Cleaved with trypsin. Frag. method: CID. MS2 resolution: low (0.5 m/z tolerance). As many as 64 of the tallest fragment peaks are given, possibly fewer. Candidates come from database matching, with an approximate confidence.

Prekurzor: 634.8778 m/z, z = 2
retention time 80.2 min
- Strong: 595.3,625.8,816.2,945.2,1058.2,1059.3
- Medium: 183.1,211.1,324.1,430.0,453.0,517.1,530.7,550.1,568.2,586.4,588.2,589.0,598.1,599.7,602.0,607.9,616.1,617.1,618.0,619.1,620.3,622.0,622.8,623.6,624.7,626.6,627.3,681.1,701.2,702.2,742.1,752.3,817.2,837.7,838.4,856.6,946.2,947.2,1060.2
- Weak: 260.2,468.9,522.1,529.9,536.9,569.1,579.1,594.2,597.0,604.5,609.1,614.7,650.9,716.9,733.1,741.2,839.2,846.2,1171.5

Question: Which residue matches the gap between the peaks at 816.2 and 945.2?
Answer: The peaks are 129.0 apart, matching glutamate (E) with residue mass 129.0.

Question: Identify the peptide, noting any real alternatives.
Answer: PLLEDLASGLLK, firm, 99%

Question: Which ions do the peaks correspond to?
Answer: 260.2 y(2) +LK | 430.0 y(4) +GL | 517.1 y(5) +S | 588.2 y(6) +A | 701.2 y(7) +L | 816.2 y(8) +D | 945.2 y(9) +E | 1058.2 y(10) +L | 529.9 y(10)²⁺ | 1171.5 y(11) +L | 586.4 y(11)²⁺ | 211.1 b(2) +PL | 324.1 b(3) +L | 453.0 b(4) +E | 568.2 b(5) +D | 681.1 b(6) +L | 752.3 b(7) +A | 839.2 b(8) +S | 550.1 b(5)-H2O | 183.1 a(2) | 625.8 prec-H2O²⁺ | 569.1 b(5) 13C | 589.0 y(6) 13C | 702.2 y(7) 13C | 817.2 y(8) 13C | 946.2 y(9) 13C | 1059.3 y(10) 13C

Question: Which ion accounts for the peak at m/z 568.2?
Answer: Identity of m/z 568.2: b(5) - the first 5 residues (PLLED), charge 1+.